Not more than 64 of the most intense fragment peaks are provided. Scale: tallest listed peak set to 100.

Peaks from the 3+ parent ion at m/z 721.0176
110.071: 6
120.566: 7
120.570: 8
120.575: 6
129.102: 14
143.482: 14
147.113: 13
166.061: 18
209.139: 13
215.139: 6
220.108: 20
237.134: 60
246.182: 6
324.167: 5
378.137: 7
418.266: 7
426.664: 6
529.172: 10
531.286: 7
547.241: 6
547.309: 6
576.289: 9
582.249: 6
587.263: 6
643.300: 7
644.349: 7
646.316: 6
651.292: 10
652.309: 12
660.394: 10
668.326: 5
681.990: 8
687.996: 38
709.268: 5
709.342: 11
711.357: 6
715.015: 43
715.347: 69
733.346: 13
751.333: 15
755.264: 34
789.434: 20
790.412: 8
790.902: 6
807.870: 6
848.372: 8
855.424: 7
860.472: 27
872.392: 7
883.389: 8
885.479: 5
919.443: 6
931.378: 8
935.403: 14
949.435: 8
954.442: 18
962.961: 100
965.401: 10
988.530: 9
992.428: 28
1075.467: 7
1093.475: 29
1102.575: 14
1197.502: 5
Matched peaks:
y1 +K 147.113
y2 +V 246.182
y4 +AT 418.266
y5 +E 547.309
y6 +I 660.394
y7 +E 789.434
y8 +A 860.472
y9 +Q 988.530
y10 +N 1102.575
y11++ +K[+57.0215] 644.349
y15++ 919.443
y16++ +S 962.961
y17+++ +H 687.996
b2 +VH 237.134
b3 +S 324.167
b5 +EE 582.249
b9++ 587.263
b10++ +Q 651.292
b12++ +AE 751.333
b13++ +I 807.870
b14++ +E 872.392
y1-H2O 129.102
y16-NH3++ 954.442
b16-H2O++ 949.435
a2 209.139
parent-H2O+++ 715.015
parent-NH3+++ 715.347
H immonium 110.071
Sequence: VHSEEYEK[+57.0215]NQAEIEATVK
Confidence: 0.45
Alternative assignments: VHSEEYE[+57.0215]KNQAEIEATVK (confidence 0.25)

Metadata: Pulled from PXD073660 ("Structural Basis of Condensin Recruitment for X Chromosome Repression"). The sample under study is from Caenorhabditis elegans. Recorded for this sample: treatment: BS3 cross-linking; dose: 0.5 mM BS3; extract: in-gel trypsin digest of cross-linked bands. Proteolytic enzyme: trypsin. What were the spectra measured on? Orbitrap Ascend.